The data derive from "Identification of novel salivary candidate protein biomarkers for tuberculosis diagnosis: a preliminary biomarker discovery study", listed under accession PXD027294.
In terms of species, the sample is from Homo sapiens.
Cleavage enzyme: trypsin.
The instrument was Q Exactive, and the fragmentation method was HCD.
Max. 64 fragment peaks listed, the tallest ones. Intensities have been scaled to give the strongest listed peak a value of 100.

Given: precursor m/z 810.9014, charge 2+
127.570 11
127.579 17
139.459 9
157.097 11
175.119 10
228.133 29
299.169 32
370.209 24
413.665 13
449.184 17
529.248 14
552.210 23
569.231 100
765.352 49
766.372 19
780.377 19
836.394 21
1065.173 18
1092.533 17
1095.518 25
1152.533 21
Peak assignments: 569.231 = y5 | 765.352 = y7 | 836.394 = y8 | 1095.518 = y11 | 1152.533 = y12 | 228.133 = b2 | 299.169 = b3 | 370.209 = b4 | 552.210 = y5-NH3 | 157.097 = int(VG)
What it could be:
1) VQAAVGTSAAPVPSDNH, probability 99%
Elemental formula: C68H109N21O25
Precursor mass error: -1.3 ppm
Bonds covered: 8 of 16
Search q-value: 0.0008
Source protein: Apolipoprotein E (APOE, P02649)
Location: 301-317
Order not fixed by the main ion series: V1-Q2, T7-A9, P11-V12, P13-H17